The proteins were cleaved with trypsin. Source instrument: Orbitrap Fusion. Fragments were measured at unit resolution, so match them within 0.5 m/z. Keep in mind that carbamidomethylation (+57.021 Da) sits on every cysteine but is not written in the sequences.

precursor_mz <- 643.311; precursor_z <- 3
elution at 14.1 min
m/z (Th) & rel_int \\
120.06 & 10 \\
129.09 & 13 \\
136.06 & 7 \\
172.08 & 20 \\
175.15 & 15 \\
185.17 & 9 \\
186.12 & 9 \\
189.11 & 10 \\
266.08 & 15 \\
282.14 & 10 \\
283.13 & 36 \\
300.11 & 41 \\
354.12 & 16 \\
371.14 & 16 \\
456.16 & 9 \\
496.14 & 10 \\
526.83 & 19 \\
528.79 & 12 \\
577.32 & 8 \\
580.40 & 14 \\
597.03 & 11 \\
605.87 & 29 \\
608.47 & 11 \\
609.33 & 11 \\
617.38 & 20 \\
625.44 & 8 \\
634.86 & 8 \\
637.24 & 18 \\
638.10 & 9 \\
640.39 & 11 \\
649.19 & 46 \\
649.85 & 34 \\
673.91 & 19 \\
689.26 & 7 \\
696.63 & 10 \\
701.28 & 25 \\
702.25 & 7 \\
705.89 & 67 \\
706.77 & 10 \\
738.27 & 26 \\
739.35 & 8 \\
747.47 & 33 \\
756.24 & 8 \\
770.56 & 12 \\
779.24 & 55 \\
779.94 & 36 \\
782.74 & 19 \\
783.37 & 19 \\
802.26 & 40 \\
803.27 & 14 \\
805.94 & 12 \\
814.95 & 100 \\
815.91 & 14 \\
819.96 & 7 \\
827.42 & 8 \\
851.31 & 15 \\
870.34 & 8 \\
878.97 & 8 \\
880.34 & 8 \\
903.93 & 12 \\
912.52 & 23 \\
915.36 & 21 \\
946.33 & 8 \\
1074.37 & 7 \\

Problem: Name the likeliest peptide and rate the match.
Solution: NGQAFLSGTHLTGGGAM(ox)HR
Est. probability: 99%

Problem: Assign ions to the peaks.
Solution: 175.15 = y1, 701.28 = y7, 802.26 = y8, 915.36 = y9, 526.83 = y10 2+, 577.32 = y11 2+, 649.19 = y13 2+, 705.89 = y14 2+, 779.24 = y15 2+, 814.95 = y16 2+, 878.97 = y17 2+, 172.08 = b2, 300.11 = b3, 371.14 = b4, 640.39 = y13-H2O 2+, 282.14 = b3-H2O, 283.13 = b3-NH3, 354.12 = b4-NH3, 637.24 = parent-H2O 3+, 120.06 = F immonium, 702.25 = y7 isotope, 803.27 = y8 isotope

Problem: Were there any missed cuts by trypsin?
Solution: Zero.